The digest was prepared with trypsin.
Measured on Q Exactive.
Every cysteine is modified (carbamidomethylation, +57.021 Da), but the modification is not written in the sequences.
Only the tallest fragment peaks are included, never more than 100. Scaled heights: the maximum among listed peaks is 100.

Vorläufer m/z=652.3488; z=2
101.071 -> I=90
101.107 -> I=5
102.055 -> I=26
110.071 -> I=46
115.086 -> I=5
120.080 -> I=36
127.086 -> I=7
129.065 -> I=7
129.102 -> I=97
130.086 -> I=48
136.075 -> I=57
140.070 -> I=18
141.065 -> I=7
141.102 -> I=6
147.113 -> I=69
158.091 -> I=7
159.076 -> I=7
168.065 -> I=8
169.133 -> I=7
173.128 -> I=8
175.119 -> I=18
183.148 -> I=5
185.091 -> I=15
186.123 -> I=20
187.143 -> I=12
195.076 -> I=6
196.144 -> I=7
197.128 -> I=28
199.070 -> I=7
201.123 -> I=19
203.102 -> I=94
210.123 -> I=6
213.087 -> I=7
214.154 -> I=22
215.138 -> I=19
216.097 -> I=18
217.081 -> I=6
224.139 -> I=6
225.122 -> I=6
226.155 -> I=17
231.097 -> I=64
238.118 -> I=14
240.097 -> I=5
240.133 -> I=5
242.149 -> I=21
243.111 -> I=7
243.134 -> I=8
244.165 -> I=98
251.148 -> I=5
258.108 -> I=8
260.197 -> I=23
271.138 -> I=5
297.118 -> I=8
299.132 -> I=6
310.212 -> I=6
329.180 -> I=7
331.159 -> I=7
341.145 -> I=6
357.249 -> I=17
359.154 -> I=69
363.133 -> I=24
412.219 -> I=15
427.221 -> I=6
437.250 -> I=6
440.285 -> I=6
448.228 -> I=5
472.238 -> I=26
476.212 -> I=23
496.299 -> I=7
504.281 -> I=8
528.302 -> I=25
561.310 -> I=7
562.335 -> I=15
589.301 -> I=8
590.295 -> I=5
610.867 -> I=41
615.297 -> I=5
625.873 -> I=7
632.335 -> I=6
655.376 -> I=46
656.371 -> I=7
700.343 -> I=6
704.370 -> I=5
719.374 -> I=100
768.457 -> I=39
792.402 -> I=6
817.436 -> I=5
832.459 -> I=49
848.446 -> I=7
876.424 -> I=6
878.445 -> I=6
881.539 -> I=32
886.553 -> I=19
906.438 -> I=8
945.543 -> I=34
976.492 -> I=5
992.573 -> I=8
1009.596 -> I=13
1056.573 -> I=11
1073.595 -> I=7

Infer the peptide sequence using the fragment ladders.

With a charge of 2+, the precursor at m/z 652.3488 amounts to 1302.683 Da as a neutral molecule.

y ions read from the C-terminal end; the starting point is water plus a proton (19.018):
y1 147.113: +128.095 = K
y2 244.165: +97.052 = P
y3 357.249: +113.084 = L/I
y4 504.281: +147.032 = M(+15.99)
y5 632.335: +128.054 = Q
y6 719.374: +87.039 = S
y7 832.459: +113.085 = L/I
y8 945.543: +113.084 = L/I
y9 1073.595: +128.052 = Q
Gap from the last y ion to MH+: 230.10 = a gap, perhaps E + T, or M + V

b ions: N-terminus first, starting mass one proton (1.007):
b2 231.097: +230.090 = a gap, perhaps E + T, or M + V
b3 359.154: +128.057 = Q
b4 472.238: +113.084 = L/I

What the steps support is <230.090>QLLSQM(ox)LPK; they leave the rest open. Read L as L or I.

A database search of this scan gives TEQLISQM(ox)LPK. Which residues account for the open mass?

TE weighs 230.090, for the gap of 230.090.
The whole peptide comes to 1302.685 Da, against 1302.683 measured.

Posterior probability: 99%
Identified fragments: 101.071 imm(Q), 101.107 imm(K), 102.055 imm(E), 129.102 y1-H2O, 130.086 y1-NH3, 147.113 y1, 203.102 a2, 213.087 b2-H2O, 226.155 y2-H2O, 231.097 b2, 244.165 y2, 329.180 internal-ISQ, 331.159 a3, 341.145 b3-H2O, 357.249 y3, 359.154 b3, 363.133 internal-SQM(ox), 440.285 y4-CH4SO, 472.238 b4, 476.212 internal-ISQM(ox), 504.281 y4, 528.302 y9-H2O^2, 632.335 y5, 655.376 y6-CH4SO, 719.374 y6, 768.457 y7-CH4SO, 832.459 y7, 881.539 y8-CH4SO, 945.543 y8, 1009.596 y9-CH4SO, 1056.573 y9-NH3, 1073.595 y9